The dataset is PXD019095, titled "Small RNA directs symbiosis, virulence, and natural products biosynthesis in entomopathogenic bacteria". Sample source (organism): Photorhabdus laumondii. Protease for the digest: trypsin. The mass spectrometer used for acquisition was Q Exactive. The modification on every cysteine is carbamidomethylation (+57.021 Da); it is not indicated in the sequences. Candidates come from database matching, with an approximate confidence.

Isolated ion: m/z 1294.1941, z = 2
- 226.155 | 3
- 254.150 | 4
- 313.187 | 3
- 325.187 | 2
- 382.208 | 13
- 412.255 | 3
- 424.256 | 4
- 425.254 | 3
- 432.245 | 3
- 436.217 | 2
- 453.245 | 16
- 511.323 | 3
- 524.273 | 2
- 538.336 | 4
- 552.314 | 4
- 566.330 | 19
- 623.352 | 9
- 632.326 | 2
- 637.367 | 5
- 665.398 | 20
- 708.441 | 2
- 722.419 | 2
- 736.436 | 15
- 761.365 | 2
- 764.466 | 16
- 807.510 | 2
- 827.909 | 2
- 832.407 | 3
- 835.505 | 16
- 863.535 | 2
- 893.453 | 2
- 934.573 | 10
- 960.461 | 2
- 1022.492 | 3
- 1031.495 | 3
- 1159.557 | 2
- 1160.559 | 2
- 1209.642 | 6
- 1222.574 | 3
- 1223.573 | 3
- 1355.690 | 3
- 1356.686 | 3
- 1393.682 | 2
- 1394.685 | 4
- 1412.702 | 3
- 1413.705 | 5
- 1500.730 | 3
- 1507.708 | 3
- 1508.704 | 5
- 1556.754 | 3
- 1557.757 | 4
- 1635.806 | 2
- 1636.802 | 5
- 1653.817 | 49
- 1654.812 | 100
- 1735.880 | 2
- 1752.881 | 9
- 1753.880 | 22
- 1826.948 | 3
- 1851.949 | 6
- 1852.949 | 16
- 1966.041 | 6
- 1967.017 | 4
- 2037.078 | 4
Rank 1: VAPGVQAIVVPGSGPVQAQAEAEGLDK (prob. 99%)
Formula: C113H187N31O38 | Calculated monoisotopic mass: 2586.3653 Da | Mass error: +3.2 ppm | Intensity explained: 47% | Bond coverage: 17 of 26 | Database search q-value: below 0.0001 | Protein's organism: Photorhabdus laumondii
Annotation: 1653.817 y17+; 566.330 PGVQAI internal; 453.245 PGVQA internal; 835.505 b9+; 736.436 b8+; 382.208 PGVQ internal; 934.573 b10+; 1752.881 y18+; 623.352 b7+; 1851.949 y19+; 1557.757 y16+ isotope; 254.150 PGV internal; 552.314 b6+; 1394.685 y14-H2O+; 424.256 b5+; 1356.686 y13+ isotope; 412.255 VQAI internal; 1355.690 y13+; 1412.702 y14+; 1031.495 y10+; 1556.754 y16+; 313.187 QAI internal; 832.407 y8+; 432.245 y4+; 325.187 b4+; 1160.559 y11+ isotope; 708.441 a8+; 960.461 y9+; 632.326 y6+; 1159.557 y11+; 1635.806 y17-H2O+; 761.365 y7+; 807.510 a9+